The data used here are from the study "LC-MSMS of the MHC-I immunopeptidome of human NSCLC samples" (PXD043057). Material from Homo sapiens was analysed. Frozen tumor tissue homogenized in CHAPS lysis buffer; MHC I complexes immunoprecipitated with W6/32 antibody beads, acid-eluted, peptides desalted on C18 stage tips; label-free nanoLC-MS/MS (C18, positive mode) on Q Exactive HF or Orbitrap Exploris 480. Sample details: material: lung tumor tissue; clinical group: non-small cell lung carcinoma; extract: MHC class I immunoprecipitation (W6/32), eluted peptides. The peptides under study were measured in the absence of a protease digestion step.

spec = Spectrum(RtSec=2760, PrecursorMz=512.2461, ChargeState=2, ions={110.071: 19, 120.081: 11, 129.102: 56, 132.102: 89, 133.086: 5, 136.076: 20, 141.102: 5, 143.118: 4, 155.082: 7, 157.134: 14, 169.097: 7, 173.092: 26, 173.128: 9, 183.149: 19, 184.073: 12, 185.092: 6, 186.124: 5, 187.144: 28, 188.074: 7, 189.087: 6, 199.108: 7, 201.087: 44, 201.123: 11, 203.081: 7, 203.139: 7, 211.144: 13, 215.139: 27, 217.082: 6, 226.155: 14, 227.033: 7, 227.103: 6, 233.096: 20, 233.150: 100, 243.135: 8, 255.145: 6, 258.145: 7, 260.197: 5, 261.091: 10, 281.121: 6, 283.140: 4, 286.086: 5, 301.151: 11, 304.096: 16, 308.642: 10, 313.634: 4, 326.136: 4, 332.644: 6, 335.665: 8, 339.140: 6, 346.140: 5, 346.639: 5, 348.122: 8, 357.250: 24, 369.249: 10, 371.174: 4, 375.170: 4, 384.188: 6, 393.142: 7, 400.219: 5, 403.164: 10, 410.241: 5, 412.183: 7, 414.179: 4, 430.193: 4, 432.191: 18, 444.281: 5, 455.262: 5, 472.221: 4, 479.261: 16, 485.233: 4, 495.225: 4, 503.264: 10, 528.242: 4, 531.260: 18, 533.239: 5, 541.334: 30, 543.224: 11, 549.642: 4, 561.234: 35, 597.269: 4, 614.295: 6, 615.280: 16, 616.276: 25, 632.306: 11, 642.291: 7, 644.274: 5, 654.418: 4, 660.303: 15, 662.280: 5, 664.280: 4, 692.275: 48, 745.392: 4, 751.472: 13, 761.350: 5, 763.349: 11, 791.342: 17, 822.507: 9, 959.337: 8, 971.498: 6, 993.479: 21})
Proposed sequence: MEKGDMVTL
Conf.: 0.95
Calculated monoisotopic mass: 1022.4777 Da
Error: -0.0 ppm
Intensity explained: 36%
Backbone bonds with an ion: 5 of 8
Organism: Homo sapiens
Measured neutral mass: 1022.478 Da
Order not fixed by the main ion series: M1-E2, K3-D5
Peak identities: y1 = 132.102; y2-18 = 215.139; a2 = 233.096; y2 = 233.150; b2 = 261.091; b5^2 = 281.121; int KGD = 301.151; int GDM = 304.096; b6^2 = 346.639; b3-18 = 371.174; int GDMV = 403.164; int EKGD = 430.193; int KGDM = 432.191; a5 = 533.239; b5-18 = 543.224; b5 = 561.234; a6 = 664.280; b6 = 692.275; y7-18 = 745.392; a7 = 763.349; b7 = 791.342